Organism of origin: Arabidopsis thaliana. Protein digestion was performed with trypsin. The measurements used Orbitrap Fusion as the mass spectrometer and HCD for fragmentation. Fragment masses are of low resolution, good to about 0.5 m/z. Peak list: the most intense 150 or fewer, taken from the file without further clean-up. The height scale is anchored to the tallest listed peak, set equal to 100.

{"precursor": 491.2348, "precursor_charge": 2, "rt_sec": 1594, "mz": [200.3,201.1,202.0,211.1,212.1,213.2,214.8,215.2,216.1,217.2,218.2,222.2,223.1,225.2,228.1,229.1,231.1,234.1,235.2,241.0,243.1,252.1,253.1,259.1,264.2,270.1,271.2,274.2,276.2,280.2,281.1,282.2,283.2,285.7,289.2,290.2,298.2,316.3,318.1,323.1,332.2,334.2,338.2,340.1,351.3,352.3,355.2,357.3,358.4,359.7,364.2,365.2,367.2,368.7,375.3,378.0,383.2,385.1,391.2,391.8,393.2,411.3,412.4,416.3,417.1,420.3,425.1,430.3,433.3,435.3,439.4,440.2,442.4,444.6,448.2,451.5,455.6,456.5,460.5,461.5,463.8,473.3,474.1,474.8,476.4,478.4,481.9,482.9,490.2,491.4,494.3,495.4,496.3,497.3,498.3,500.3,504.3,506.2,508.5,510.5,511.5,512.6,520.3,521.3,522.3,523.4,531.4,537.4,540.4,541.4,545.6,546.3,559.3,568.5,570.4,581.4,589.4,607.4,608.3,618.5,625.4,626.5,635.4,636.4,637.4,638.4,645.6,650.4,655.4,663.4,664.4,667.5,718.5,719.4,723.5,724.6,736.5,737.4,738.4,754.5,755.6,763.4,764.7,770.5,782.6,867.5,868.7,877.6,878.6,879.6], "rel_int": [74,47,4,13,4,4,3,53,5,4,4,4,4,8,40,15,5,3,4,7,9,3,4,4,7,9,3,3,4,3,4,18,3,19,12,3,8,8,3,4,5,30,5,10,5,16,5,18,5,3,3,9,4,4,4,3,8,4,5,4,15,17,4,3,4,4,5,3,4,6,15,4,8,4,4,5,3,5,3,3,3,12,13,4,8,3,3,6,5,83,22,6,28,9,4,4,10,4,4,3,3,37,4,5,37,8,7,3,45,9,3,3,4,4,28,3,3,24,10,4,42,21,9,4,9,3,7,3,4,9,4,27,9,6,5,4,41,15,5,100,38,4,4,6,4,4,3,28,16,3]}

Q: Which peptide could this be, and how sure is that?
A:
1. NLEEGSHPV	very high, 99%

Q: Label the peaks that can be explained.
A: 215.2 [y2], 352.3 [y3], 439.4 [y4], 496.3 [y5], 625.4 [y6], 754.5 [y7], 867.5 [y8], 228.1 [b2], 357.3 [b3], 334.2 [y3-18], 607.4 [y6-18], 211.1 [b2-17], 200.3 [a2], 358.4 [b3 M+1], 497.3 [y5 M+1], 608.3 [y6-18 M+1], 626.5 [y6 M+1], 755.6 [y7 M+1], 868.7 [y8 M+1]

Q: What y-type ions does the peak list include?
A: y2, y3, y4, y5, y6, y7 and y8.

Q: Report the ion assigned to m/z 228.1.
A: m/z 228.1, ion b2, the first 2 residues (NL), charge 1+.

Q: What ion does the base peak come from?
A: The identity of the m/z 754.5 peak is y7: the last 7 residues (EEGSHPV), charge 1+.

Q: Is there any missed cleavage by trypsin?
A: Missed cleavages: none.